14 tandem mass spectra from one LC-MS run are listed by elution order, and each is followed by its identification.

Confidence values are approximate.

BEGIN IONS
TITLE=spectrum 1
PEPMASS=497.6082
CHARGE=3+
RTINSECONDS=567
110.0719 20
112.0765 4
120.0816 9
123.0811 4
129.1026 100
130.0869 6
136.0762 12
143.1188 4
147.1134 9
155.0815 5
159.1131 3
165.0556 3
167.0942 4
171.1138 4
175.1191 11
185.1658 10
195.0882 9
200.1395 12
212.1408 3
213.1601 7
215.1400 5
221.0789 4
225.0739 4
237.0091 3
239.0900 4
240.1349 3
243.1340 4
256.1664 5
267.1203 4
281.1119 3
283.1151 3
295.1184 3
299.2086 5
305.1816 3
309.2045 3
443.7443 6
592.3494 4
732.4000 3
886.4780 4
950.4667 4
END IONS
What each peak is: 147.1134 y1, 592.3494 y5, 200.1395 b2, 299.2086 b3, 129.1026 y1-H2O, 130.0869 y1-NH3, 886.4780 y9-CH4SO
Likeliest peptide: AKVLEGPGM(+15.99)GLM(+15.99)KK
Certainty: 90%

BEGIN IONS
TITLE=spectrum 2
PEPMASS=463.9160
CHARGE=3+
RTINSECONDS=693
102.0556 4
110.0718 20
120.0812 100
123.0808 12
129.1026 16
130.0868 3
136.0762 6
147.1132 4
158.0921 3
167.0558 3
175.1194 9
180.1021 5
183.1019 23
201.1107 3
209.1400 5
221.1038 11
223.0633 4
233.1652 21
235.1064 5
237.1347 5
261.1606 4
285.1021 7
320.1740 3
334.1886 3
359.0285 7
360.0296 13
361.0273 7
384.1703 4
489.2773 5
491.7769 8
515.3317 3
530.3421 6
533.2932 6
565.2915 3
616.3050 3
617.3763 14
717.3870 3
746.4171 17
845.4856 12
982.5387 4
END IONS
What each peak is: 147.1132 y1, 530.3421 y5, 617.3763 y6, 746.4171 y7, 845.4856 y8, 982.5387 y9, 491.7769 y9^2+, 565.2915 y10^2+, 261.1606 b2, 129.1026 y1-H2O, 130.0868 y1-NH3, 533.2932 y10-CH4SO^2+, 233.1652 a2, 209.1400 internal HV-CO, 237.1347 internal HV, 285.1021 internal M(+15.99)H, 384.1703 internal M(+15.99)HV, 102.0556 imm(E), 110.0718 imm(H), 120.0812 imm(F)
Likeliest peptide: FLM(+15.99)HVESGGLRK
Certainty: 99%

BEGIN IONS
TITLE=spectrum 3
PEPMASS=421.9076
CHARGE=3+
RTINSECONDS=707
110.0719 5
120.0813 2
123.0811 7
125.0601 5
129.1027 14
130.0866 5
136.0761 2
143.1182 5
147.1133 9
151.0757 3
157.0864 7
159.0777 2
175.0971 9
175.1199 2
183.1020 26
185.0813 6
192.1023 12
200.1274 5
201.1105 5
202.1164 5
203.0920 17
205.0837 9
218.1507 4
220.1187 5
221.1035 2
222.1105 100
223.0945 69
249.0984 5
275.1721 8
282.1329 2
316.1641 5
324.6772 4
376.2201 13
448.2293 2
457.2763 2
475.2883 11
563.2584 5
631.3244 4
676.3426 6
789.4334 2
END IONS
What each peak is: 147.1133 y1, 218.1507 y2, 275.1721 y3, 376.2201 y4, 475.2883 y5, 249.0984 b2, 448.2293 b4, 563.2584 b5, 282.1329 b5^2+, 676.3426 b6, 789.4334 b7, 129.1027 y1-H2O, 130.0866 y1-NH3, 457.2763 y5-H2O, 221.1035 a2, 110.0719 imm(H)
Likeliest peptide: (-17.03)-QHKADLIVTGAK
Certainty: 99%

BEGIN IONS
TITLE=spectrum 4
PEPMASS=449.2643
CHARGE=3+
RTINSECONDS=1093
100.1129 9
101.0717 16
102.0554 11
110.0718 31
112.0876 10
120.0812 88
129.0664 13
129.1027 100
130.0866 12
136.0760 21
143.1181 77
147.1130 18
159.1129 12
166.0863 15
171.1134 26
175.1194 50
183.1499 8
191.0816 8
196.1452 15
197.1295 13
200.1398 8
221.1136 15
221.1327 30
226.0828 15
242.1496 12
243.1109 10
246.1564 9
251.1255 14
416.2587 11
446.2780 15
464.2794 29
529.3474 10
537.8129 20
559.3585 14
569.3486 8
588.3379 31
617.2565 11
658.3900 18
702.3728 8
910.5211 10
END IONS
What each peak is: 175.1194 y1, 464.2794 y9^2+, 537.8129 y10^2+, 588.3379 y11^2+, 171.1134 b2, 569.3486 y5-NH3, 910.5211 y9-NH3, 143.1181 a2, 243.1109 internal GGQ, 101.0717 imm(Q), 112.0876 imm(R-NH3), 120.0812 imm(F)
Likeliest peptide: AVTFGGQVLAARR
Certainty: 90%

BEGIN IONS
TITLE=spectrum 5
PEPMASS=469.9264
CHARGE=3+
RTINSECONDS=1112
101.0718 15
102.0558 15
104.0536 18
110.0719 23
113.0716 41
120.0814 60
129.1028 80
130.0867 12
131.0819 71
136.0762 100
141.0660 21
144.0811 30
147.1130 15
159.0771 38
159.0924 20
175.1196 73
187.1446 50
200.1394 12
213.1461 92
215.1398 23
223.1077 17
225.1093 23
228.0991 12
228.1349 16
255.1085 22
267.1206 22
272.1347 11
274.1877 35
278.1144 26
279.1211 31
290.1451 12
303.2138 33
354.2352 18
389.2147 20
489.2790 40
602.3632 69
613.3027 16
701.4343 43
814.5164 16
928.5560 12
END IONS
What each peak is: 175.1196 y1, 303.2138 y2, 489.2790 y4, 602.3632 y5, 701.4343 y6, 814.5164 y7, 928.5560 y8, 159.0771 b2, 141.0660 b2-H2O, 228.0991 b3-H2O, 131.0819 a2, 200.1394 internal NL-CO, 228.1349 internal NL, 278.1144 internal YN, 102.0558 imm(E), 136.0762 imm(Y)
Likeliest peptide: GTSAYNLVLGEKR
Certainty: 99%

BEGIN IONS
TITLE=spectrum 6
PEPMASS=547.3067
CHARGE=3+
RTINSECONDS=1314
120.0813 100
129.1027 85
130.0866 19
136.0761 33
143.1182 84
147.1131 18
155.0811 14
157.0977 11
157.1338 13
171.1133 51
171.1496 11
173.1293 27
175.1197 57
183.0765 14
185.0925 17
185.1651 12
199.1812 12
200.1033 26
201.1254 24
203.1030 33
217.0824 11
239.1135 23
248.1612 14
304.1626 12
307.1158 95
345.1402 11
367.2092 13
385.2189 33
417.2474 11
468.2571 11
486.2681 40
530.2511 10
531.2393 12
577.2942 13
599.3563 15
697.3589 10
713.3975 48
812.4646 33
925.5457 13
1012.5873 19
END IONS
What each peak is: 147.1131 y1, 248.1612 y2, 385.2189 y3, 486.2681 y4, 599.3563 y5, 713.3975 y6, 812.4646 y7, 925.5457 y8, 1012.5873 y9, 171.1133 b2, 129.1027 y1-H2O, 130.0866 y1-NH3, 367.2092 y3-H2O, 468.2571 y4-H2O, 697.3589 b7-H2O, 143.1182 a2, 345.1402 internal QTD
Likeliest peptide: VAQTDLSLVNITHTK
Certainty: 99%

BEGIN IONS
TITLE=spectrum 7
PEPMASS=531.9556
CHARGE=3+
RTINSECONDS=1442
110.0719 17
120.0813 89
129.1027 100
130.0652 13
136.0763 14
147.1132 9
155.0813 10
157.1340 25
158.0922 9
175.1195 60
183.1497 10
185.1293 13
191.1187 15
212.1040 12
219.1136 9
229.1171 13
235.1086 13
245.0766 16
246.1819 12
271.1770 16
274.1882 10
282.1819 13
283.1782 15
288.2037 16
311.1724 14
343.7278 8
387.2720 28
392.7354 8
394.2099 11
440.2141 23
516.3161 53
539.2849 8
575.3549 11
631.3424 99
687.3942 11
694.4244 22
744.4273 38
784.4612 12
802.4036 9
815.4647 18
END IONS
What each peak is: 175.1195 y1, 288.2037 y2, 387.2720 y3, 516.3161 y4, 631.3424 y5, 744.4273 y6, 815.4647 y7, 219.1136 b2, 158.0922 y1-NH3, 271.1770 y2-NH3, 191.1187 a2, 157.1340 internal AL-CO, 185.1293 internal AL, 229.1171 internal LD, 245.0766 internal DE, 120.0813 imm(F)
Likeliest peptide: FAKETTTALDEVLR
Certainty: 99%

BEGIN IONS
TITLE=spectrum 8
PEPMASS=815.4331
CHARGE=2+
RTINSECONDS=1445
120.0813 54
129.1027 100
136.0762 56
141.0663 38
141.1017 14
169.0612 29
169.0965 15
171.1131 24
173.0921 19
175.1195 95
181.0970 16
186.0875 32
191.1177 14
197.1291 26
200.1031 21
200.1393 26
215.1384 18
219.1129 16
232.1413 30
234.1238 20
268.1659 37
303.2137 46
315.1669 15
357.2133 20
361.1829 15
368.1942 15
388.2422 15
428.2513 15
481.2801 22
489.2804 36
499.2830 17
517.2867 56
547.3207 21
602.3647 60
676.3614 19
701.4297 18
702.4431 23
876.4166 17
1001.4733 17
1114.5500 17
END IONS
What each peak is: 175.1195 y1, 232.1413 y2, 388.2422 y3, 517.2867 y4, 215.1384 b2, 357.2133 b4, 428.2513 b5, 499.2830 b6, 1001.4733 y9-NH3, 1114.5500 y10-NH3, 197.1291 b2-H2O, 268.1659 b3-H2O, 481.2801 b6-H2O, 315.1669 internal TAAA
Likeliest peptide: LTAAAALESIGDERGR
Certainty: 99%

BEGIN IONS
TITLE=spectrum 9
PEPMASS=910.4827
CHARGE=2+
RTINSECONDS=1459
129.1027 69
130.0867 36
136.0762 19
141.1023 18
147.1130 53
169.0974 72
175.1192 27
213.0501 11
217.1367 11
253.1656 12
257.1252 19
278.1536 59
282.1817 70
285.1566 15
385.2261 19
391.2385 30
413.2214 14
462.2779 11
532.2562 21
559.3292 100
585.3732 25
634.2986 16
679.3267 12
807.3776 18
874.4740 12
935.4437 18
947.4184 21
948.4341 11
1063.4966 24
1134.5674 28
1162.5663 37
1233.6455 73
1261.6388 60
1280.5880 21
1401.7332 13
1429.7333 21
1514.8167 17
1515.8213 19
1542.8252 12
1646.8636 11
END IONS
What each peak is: 147.1130 y1, 278.1536 y2, 391.2385 y3, 462.2779 y4, 559.3292 y5, 385.2261 b3, 679.3267 b5, 807.3776 b6, 935.4437 b7, 1063.4966 b8, 532.2562 b8^2+, 1162.5663 b9, 1261.6388 b10, 1429.7333 b12, 1542.8252 b13, 129.1027 y1-H2O, 130.0867 y1-NH3, 253.1656 b2-NH3, 1233.6455 a10, 1401.7332 a12, 1514.8167 a13, 141.1023 internal PA-CO, 169.0974 internal PA, 257.1252 internal QQ, 282.1817 internal PAL, 413.2214 internal PALM, 136.0762 imm(Y), 1515.8213 a13 isotope
Likeliest peptide: LRDMYQQQVVPALMK
Certainty: 99%

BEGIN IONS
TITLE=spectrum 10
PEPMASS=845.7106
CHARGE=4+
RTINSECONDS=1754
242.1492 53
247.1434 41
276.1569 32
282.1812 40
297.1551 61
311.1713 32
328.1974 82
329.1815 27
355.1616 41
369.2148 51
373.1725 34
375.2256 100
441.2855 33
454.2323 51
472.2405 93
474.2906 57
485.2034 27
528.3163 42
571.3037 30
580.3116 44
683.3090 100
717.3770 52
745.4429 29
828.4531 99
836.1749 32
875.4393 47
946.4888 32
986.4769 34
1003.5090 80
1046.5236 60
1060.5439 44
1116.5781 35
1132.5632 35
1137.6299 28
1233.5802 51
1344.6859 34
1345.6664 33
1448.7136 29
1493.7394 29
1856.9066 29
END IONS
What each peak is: 580.3116 y5, 717.3770 y6, 875.4393 y8, 1003.5090 y9, 1233.5802 y11, 328.1974 b3, 441.2855 b4, 528.3163 b5, 329.1815 y3-NH3, 986.4769 y9-NH3, 311.1713 b3-NH3, 282.1812 internal PLA, 297.1551 internal PQA, 369.2148 internal SPLA, 472.2405 internal LTEQ
Likeliest peptide: AKQLSPLALMEGGVKPQAITLTEQGTHAYQAK
Certainty: 90%

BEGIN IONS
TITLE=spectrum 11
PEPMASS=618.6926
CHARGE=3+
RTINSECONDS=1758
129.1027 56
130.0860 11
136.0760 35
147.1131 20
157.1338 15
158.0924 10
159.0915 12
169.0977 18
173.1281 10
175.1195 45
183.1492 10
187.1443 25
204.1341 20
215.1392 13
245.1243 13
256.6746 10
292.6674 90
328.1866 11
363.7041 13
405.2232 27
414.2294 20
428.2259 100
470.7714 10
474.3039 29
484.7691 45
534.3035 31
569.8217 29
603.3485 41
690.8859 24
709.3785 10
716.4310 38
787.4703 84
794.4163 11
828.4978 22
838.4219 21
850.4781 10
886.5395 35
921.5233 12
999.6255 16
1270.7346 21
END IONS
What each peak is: 175.1195 y1, 474.3039 y4, 603.3485 y5, 716.4310 y6, 787.4703 y7, 886.5395 y8, 999.6255 y9, 1270.7346 y12, 292.6674 b5^2+, 328.1866 b6^2+, 363.7041 b7^2+, 428.2259 b8^2+, 484.7691 b9^2+, 534.3035 b10^2+, 569.8217 b11^2+, 690.8859 b13^2+, 158.0924 y1-NH3, 245.1243 y2-NH3, 709.3785 b7-NH3, 838.4219 b8-NH3
Likeliest peptide: RRVGDAAELVAIELVSR
Certainty: 99%

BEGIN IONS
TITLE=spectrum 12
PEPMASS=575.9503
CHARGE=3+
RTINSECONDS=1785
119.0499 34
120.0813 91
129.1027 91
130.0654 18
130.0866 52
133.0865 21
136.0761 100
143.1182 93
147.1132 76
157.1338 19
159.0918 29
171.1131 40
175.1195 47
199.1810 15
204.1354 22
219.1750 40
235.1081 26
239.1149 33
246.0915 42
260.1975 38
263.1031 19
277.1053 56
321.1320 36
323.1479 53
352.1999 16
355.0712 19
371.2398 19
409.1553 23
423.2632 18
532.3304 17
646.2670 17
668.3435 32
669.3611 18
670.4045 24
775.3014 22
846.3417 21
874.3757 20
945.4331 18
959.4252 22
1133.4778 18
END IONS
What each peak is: 147.1132 y1, 260.1975 y2, 423.2632 y3, 668.3435 y5, 171.1131 b2, 874.3757 b8, 129.1027 y1-H2O, 130.0866 y1-NH3, 143.1182 a2, 409.1553 internal MNY, 136.0761 imm(Y)
Likeliest peptide: VAGDRMDEAIMNYIK
Certainty: 90%

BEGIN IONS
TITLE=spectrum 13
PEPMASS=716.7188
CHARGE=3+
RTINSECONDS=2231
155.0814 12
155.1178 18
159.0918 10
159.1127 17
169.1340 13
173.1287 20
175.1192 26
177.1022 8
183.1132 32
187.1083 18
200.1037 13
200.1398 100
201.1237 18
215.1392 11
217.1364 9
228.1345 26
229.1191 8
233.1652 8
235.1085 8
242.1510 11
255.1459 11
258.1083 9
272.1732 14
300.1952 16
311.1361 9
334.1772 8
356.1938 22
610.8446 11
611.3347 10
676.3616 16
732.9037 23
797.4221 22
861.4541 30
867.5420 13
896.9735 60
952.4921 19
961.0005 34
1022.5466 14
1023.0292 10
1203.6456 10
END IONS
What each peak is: 175.1192 y1, 272.1732 y2, 610.8446 y10^2+, 676.3616 y11^2+, 732.9037 y12^2+, 861.4541 y14^2+, 896.9735 y15^2+, 961.0005 y16^2+, 228.1345 b2, 356.1938 b3, 797.4221 b7, 255.1459 y2-NH3, 1203.6456 y10-NH3, 952.4921 y16-NH3^2+, 200.1398 a2, 173.1287 internal SL-CO, 183.1132 internal SL-H2O, 200.1037 internal QA, 201.1237 internal SL, 242.1510 internal LQ, 258.1083 internal QE
Likeliest peptide: NLQAQELMTSLRQYLSPR
Certainty: 90%

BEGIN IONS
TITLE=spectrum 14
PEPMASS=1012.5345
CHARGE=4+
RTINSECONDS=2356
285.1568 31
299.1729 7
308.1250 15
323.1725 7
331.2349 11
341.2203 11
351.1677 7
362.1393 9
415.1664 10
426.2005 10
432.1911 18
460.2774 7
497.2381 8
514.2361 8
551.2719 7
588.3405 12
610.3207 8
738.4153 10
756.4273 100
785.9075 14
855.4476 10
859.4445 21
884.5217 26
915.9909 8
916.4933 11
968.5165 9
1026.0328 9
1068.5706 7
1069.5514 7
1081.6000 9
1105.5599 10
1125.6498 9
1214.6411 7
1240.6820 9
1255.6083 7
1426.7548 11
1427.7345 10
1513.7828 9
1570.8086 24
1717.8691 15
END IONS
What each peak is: 331.2349 y3, 460.2774 y4, 588.3405 y6, 756.4273 y8, 884.5217 y9, 1240.6820 y12, 1426.7548 y14, 1513.7828 y15, 1570.8086 y16, 785.9075 y16^2+, 1717.8691 y17, 859.4445 y17^2+, 915.9909 y18^2+, 1026.0328 y20^2+, 1069.5514 y21^2+, 285.1568 b3, 432.1911 b4, 738.4153 y8-H2O, 415.1664 b4-NH3, 514.2361 b5-NH3, 299.1729 internal NLA, 308.1250 internal SGY, 341.2203 internal LIN, 362.1393 internal M(+15.99)VD, 426.2005 internal PAGAE, 497.2381 internal PAGAEA, 916.4933 y18^2+ isotope
Likeliest peptide: GNIM(+15.99)VDLNNERLLINLASGYLFGSGEDQLKPAGAEALK
Certainty: 90%

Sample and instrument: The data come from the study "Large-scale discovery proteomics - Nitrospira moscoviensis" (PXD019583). Origin (species): Nitrospira moscoviensis. The sample: strain: M-1; genome: NZ_CP011801.1; material: cells; medium: NOB mineral salts medium with nitrite; setting: membrane bioreactor, steady state; extract: membrane protein fraction (DDM solubilised). Digestion of the proteins employed trypsin. Instrument | Q Exactive.